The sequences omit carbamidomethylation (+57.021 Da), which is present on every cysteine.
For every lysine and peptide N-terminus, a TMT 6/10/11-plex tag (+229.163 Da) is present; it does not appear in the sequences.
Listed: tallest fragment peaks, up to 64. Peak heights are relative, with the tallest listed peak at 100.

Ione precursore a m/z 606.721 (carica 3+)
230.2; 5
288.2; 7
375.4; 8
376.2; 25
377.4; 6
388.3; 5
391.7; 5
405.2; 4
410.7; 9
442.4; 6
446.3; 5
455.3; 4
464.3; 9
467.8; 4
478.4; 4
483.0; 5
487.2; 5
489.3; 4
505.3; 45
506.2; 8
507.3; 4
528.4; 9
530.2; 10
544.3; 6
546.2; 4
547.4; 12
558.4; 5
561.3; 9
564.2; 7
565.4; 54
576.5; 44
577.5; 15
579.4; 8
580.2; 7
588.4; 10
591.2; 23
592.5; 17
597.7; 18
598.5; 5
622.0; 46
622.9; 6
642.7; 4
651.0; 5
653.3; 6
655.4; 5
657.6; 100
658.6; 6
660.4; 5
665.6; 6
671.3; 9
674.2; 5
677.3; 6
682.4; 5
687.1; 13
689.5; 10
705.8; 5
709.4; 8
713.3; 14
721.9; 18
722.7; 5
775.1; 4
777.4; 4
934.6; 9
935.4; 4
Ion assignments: 376.2 = y1; 505.3 = y2; 576.5 = y3; 689.5 = y4; 530.2 = b8++; 565.4 = b9++; 622.0 = b10++; 657.6 = b11++; 558.4 = y3-H2O; 528.4 = y8-H2O++; 464.3 = b7-H2O++; 721.9 = b12++ or y12++; 506.2 = y2 isotope; 577.5 = y3 isotope
Best hit: FAALITVLALAEK - 0.98
Modified residues: only the fixed ones; Chemical formula: C81[13C]8H150N16[15N]2O21; Share of listed intensity explained: 53%; Cleavages seen: 5 of 12; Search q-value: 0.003; Source protein: HEAT repeat-containing protein 1 (HEATR1, Q9H583); Protein positions: 2082-2094; Protein's organism: Homo sapiens; Order not fixed by the main ion series: F1-L8

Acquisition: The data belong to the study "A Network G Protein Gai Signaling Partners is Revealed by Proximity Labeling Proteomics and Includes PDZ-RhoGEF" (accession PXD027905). The sample was obtained from Homo sapiens. Enzyme used for proteolysis: trypsin. The spectra come from Orbitrap Fusion, and fragmentation was by CID. Fragment tolerance: 0.5 m/z.